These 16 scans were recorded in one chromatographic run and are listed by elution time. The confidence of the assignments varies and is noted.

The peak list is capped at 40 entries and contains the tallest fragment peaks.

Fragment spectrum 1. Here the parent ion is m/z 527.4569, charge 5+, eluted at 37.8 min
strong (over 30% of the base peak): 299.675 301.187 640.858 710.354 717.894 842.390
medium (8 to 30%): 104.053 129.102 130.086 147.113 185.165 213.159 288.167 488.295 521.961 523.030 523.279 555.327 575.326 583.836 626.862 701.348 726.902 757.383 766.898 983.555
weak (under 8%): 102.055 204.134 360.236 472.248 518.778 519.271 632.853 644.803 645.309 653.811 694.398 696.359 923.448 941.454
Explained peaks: none made
Best hit: unassigned
Measured neutral mass: 2632.248 Da

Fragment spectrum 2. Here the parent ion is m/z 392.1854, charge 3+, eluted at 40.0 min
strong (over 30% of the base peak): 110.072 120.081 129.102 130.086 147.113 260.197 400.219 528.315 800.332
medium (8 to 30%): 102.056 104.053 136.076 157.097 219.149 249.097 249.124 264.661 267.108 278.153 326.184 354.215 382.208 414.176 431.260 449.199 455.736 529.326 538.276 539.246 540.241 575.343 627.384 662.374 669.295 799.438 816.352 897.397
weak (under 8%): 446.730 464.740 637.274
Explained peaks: {"129.102": "y1-H2O", "147.113": "y1", "130.086": "y1-NH3", "278.153": "y2", "104.053": "imm M", "136.076": "imm Y", "449.199": "b7^2+", "539.246": "y8^2+", "897.397": "b7"}
Best hit: PYRVYCDMK
P(correct): 70%
Measured neutral mass: 1173.534 Da

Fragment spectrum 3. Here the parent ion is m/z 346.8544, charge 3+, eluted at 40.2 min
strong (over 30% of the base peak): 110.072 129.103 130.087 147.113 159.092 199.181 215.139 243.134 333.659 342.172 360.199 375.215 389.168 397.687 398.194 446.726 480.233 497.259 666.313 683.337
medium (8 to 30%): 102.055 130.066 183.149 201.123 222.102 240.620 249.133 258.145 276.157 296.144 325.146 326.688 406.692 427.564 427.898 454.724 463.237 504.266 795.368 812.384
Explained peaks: {"683.337": "y6", "129.103": "y1-H2O", "130.087": "y1-NH3", "333.659": "y6-NH3^2+", "397.687": "y7-H2O^2+", "342.172": "y6^2+", "147.113": "y1", "199.181": "a2", "666.313": "y6-NH3", "463.237": "y8^2+", "812.384": "y7", "258.145": "y2-H2O", "454.724": "y8-NH3^2+", "102.055": "imm E", "130.066": "y2-NH3^2+", "276.157": "y2", "406.692": "y7^2+"}
Best hit: LIENVD[-18.0106]PEK
P(correct): 85%
Monoisotopic mass: 1037.5393 Da; Mass error: +2.0 ppm; Bond coverage: 5 of 8; Measured neutral mass: 1037.541 Da

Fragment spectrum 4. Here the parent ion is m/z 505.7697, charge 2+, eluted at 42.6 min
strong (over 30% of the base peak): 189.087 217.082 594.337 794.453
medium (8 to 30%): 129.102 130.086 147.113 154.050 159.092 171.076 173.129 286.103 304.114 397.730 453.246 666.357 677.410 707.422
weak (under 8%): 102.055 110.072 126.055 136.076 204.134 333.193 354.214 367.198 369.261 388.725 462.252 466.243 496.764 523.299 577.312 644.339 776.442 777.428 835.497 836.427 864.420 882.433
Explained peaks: {"794.453": "y7", "189.087": "a2", "217.082": "b2", "594.337": "y5", "707.422": "y6", "397.730": "y7^2+", "147.113": "y1", "304.114": "b3", "129.102": "y1-H2O", "286.103": "b3-H2O", "130.086": "y1-NH3", "453.246": "y8-H2O^2+", "777.428": "y7-NH3", "523.299": "y4", "496.764": "p-H2O^2+", "462.252": "y8^2+", "204.134": "y2", "776.442": "y7-H2O", "864.420": "b8", "644.339": "b6", "136.076": "imm Y", "102.055": "imm E", "367.198": "y3", "577.312": "y5-NH3", "836.427": "a8", "388.725": "y7-H2O^2+", "354.214": "y6^2+"}
Best hit: SESLARYGK
P(correct): 99%
Monoisotopic mass: 1009.5193 Da; Mass error: +5.5 ppm; Bond coverage: 8 of 8; Measured neutral mass: 1009.525 Da

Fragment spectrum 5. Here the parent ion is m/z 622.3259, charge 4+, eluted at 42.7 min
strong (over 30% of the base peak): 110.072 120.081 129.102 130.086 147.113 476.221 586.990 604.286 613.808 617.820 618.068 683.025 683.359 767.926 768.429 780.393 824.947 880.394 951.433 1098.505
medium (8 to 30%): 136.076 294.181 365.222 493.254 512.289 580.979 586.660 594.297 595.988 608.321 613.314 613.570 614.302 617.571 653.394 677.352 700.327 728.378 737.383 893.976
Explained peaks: {"147.113": "y1", "951.433": "y7", "129.102": "y1-H2O", "683.359": "b18^3+ M+1", "618.068": "p-NH3^4+ M+1", "617.820": "p-NH3^4+", "130.086": "y1-NH3", "120.081": "imm F", "683.025": "b18^3+", "768.429": "b14^2+ M+1", "767.926": "b14^2+", "110.072": "imm H", "824.947": "b15^2+", "476.221": "y7^2+", "780.393": "b20^3+", "136.076": "imm Y", "595.988": "b16^3+", "512.289": "b14^3+", "737.383": "b19^3+", "700.327": "y5", "653.394": "b12^2+", "617.571": "p-H2O^4+"}
Best hit: ISSLVRRAALTHNDNHFNYEK isolated at M+1
P(correct): 80%
Measured neutral mass: 2485.274 Da (M+1 peak)

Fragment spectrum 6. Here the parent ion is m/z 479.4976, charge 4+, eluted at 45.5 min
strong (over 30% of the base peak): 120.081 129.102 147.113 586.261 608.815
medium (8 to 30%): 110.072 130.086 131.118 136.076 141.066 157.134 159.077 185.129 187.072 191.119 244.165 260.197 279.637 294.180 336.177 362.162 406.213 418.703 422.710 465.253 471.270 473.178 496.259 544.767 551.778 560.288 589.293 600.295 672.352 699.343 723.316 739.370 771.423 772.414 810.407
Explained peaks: {"608.815": "y10^2+", "586.261": "b5", "147.113": "y1", "129.102": "y1-H2O", "187.072": "int AD", "130.086": "y1-NH3", "496.259": "y8^2+", "473.178": "b4", "136.076": "imm Y", "406.213": "y10^3+", "560.288": "y9^2+", "772.414": "y6-NH3", "159.077": "int AD-CO", "771.423": "y6-H2O", "110.072": "imm H", "699.343": "b6", "551.778": "y9-NH3^2+"}
Best hit: N[+0.9840]GHYIIPQMADRSRQK
P(correct): 85%
Monoisotopic mass: 1913.9530 Da; Mass error: +4.3 ppm; Bond coverage: 6 of 15; Measured neutral mass: 1913.961 Da

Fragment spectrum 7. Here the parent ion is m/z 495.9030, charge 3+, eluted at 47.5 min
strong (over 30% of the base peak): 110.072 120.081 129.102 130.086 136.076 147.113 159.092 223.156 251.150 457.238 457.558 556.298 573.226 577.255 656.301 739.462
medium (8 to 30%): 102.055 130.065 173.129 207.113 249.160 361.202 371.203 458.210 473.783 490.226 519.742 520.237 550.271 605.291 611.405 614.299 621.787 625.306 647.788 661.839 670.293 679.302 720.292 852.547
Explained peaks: {"136.076": "imm Y", "129.102": "y1-H2O", "147.113": "y1", "457.558": "y10^3+", "120.081": "imm F", "130.086": "y1-NH3", "577.255": "b9^2+", "457.238": "y6^2+", "573.226": "b5", "159.092": "imm W", "490.226": "p-NH3^3+", "670.293": "b10^2+", "520.237": "b8^2+", "102.055": "imm E", "720.292": "b6"}
Best hit: N[+0.9840]GREDFYRNWK
P(correct): 90%
Monoisotopic mass: 1484.6797 Da; Mass error: +5.0 ppm; Bond coverage: 6 of 10; Measured neutral mass: 1484.687 Da

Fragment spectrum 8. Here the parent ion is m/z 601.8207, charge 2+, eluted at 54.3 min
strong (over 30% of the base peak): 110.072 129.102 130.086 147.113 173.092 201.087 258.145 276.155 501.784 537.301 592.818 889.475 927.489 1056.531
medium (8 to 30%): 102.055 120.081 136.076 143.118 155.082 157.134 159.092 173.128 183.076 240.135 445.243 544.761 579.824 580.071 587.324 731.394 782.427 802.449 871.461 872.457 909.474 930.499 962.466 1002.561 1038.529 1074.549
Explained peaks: {"592.818": "p-H2O^2+", "889.475": "y7", "129.102": "y1-H2O", "147.113": "y1", "201.087": "b2", "130.086": "y1-NH3", "927.489": "b8", "1056.531": "b9", "276.155": "y2", "501.784": "y8^2+", "537.301": "y9^2+", "173.092": "a2", "258.145": "y2-H2O", "1002.561": "y8", "909.474": "b8-H2O", "102.055": "a1", "183.076": "b2-H2O", "802.449": "y6", "1038.529": "b9-H2O", "872.457": "y7-H2O M+1", "871.461": "y7-H2O", "445.243": "y7^2+"}
Best hit: EALSQRLEEK
P(correct): 99%
Monoisotopic mass: 1201.6303 Da; Mass error: -2.8 ppm; Bond coverage: 6 of 9; Measured neutral mass: 1201.627 Da

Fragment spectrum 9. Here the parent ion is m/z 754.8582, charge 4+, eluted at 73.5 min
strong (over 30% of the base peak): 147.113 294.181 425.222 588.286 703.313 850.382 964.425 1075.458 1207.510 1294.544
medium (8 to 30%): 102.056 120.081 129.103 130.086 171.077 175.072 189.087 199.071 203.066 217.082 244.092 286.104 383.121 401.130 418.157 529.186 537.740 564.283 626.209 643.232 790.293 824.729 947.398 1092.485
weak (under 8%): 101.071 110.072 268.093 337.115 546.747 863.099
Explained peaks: {"147.113": "y1", "129.103": "y1-H2O", "203.066": "b2", "130.086": "y1-NH3", "175.072": "a2", "564.283": "y5", "120.081": "imm F", "824.729": "y22^3+", "110.072": "imm H"}
Best hit: DSNNLCLHFNPRFNAHGDANTIVCNTK isolated at M+1
P(correct): 55%
Measured neutral mass: 3015.404 Da (M+1 peak)

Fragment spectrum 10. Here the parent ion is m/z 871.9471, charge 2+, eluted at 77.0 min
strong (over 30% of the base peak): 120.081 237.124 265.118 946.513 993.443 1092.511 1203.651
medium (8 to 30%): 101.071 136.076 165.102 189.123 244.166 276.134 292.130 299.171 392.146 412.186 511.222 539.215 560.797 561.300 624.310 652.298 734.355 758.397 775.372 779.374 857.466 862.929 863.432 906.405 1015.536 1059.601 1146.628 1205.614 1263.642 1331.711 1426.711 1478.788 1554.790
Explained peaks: {"946.513": "y9", "237.124": "a2", "265.118": "b2", "1203.651": "y12", "120.081": "imm F", "276.134": "int FQ", "136.076": "imm Y", "561.300": "b10^2+", "1331.711": "y13", "101.071": "imm Q", "1426.711": "b13", "1146.628": "y11", "1059.601": "y10", "292.130": "int YQ", "1263.642": "b12", "412.186": "b3", "863.432": "p-NH3^2+", "1478.788": "y14", "779.374": "b7-H2O", "189.123": "y2", "299.171": "y3-H2O", "1554.790": "b14", "862.929": "p-H2O^2+"}
Best hit: TYFQGSLPARAAYQVA
P(correct): 99%
Monoisotopic mass: 1741.8788 Da; Mass error: +0.5 ppm; Bond coverage: 10 of 15; Measured neutral mass: 1741.880 Da

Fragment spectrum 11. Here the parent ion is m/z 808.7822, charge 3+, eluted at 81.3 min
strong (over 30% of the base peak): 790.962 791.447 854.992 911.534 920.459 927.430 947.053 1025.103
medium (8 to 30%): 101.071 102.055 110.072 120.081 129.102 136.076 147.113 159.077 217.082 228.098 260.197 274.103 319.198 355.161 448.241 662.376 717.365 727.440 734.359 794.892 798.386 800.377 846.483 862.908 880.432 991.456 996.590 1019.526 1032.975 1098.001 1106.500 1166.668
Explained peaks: {"947.053": "y17^2+", "911.534": "y16^2+", "854.992": "y15^2+", "790.962": "y14^2+", "1025.103": "y19^2+", "102.055": "imm E", "727.440": "y6", "147.113": "y1", "355.161": "int PEQ", "129.102": "y1-H2O", "228.098": "b3-H2O", "274.103": "int SEG", "996.590": "y18^2+", "101.071": "imm Q", "846.483": "y15-NH3^2+", "260.197": "y2", "159.077": "b2", "217.082": "int SE"}
Best hit: ASSEGVAIQGQQGTRLLPEQLIK isolated at M+1
P(correct): 90%
Monoisotopic mass: 2422.3180 Da; Bond coverage: 10 of 22; Measured neutral mass: 2423.325 Da (M+1 peak)

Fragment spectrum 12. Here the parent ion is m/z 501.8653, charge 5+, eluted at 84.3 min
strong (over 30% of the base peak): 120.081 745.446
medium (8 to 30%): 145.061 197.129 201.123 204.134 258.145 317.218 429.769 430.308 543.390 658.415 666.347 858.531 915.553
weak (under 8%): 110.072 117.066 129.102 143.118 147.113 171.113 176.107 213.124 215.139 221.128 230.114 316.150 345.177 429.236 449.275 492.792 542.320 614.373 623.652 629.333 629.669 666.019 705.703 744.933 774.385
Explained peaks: {"120.081": "imm F", "215.139": "a2", "629.669": "y15^3+ M+1", "705.703": "y17^3+", "629.333": "y15^3+", "744.933": "y12^2+", "147.113": "y1", "129.102": "y1-H2O", "614.373": "y10^2+", "110.072": "imm H"}
Best hit: EIFTQMEHNFMNRPVTLLRK isolated at M+1
P(correct): 75%
Measured neutral mass: 2504.290 Da (M+1 peak)

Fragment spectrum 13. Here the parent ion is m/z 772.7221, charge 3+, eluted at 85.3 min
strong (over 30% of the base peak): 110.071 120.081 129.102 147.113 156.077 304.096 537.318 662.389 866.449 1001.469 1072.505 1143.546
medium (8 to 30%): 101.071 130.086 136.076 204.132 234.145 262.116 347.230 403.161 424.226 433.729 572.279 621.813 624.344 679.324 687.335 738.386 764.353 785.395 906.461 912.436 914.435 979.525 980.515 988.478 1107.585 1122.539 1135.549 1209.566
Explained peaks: {"120.081": "imm F", "866.449": "b8", "147.113": "y1", "129.102": "y1-H2O", "156.077": "b3^2+", "537.318": "b5", "662.389": "y6", "1209.566": "y11", "234.145": "y2", "101.071": "imm Q", "979.525": "b9", "1107.585": "b10", "433.729": "b8^2+", "130.086": "y1-NH3", "1122.539": "y10", "906.461": "y8", "624.344": "b6", "738.386": "b7", "347.230": "y3", "424.226": "b4"}
Best hit: RN[-17.0265]GLLSNQLQSSEDEPAFISK
P(correct): 70%
Measured neutral mass: 2315.144 Da

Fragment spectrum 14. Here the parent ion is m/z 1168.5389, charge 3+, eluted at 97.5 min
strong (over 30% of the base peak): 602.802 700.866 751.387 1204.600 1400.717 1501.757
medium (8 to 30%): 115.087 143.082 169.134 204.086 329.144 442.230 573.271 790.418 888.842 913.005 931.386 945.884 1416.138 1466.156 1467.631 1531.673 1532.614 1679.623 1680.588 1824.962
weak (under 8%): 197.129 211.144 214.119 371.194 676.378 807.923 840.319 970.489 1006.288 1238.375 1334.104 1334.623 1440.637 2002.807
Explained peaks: {"1204.600": "y10", "602.802": "y10^2+", "1400.717": "y12", "700.866": "y12^2+", "751.387": "y13^2+", "1501.757": "y13", "329.144": "b4", "442.230": "b5", "913.005": "y16^2+", "1679.623": "b16", "169.134": "int PV-CO", "143.082": "b2", "1466.156": "y26^2+", "115.087": "a2", "1531.673": "y27^2+", "790.418": "y6", "888.842": "b17^2+", "573.271": "b6", "1824.962": "y16", "371.194": "int AADL", "676.378": "y5", "214.119": "b3", "1334.104": "y24^2+", "197.129": "int PV", "807.923": "y14^2+", "840.319": "b16^2+", "2002.807": "b19", "211.144": "int PL"}
Best hit: AAADLMTYCD[-18.0106]AH[+15.9949]ACEDPLITPVPTSENPFREK
P(correct): 40%
Measured neutral mass: 3502.595 Da

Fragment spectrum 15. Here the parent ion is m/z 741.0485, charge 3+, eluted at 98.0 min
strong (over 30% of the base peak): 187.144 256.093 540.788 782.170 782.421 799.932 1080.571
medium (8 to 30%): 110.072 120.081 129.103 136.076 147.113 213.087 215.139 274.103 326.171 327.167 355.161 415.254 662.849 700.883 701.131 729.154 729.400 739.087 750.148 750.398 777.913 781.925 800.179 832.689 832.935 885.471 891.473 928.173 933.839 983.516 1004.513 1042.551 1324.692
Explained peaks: {"187.144": "a2", "540.788": "y9^2+", "1080.571": "y9", "120.081": "imm F", "215.139": "b2", "1324.692": "y11", "136.076": "imm Y", "662.849": "y11^2+", "983.516": "y8", "326.171": "int LDP", "147.113": "y1", "129.103": "y1-H2O"}
Best hit: TLSFGYLDPFPPEERPEVK
P(correct): 90%
Monoisotopic mass: 2220.1103 Da; Mass error: +6.0 ppm; Bond coverage: 5 of 18; Measured neutral mass: 2220.124 Da

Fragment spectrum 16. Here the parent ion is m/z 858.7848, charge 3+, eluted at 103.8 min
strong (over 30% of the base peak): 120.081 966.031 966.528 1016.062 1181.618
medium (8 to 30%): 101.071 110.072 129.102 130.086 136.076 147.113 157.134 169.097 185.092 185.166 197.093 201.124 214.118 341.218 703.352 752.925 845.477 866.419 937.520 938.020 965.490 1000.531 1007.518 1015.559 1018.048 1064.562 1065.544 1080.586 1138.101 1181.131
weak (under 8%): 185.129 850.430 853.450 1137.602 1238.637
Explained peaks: {"966.528": "y17^2+ M+1", "966.031": "y17^2+", "1016.062": "y18^2+ M+1", "136.076": "imm Y", "1015.559": "y18^2+", "703.352": "y5", "1181.131": "y21^2+", "101.071": "imm Q", "214.118": "b2", "1138.101": "y20^2+ M+1", "965.490": "y7", "938.020": "y16^2+ M+1", "866.419": "y6", "937.520": "y16^2+", "1064.562": "y8", "197.093": "b2-NH3", "1137.602": "y20^2+"}
Best hit: VNSDEVGGEALGRLLVVYPW[+15.9949]TQR
P(correct): 25%
Alternatives: VNSDEVGGEALGRLLVVYP[+15.9949]WTQR [10%]
The site of the modification is ambiguous.
Measured neutral mass: 2573.333 Da

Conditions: The sample was prepared from Mus musculus. Recorded for this sample: strain: C57BL/10J; extract: SDS lysate, MED FASP LysC and trypsin digest. Digestion enzyme: trypsin. Spectra were recorded on Q Exactive HF using HCD fragmentation.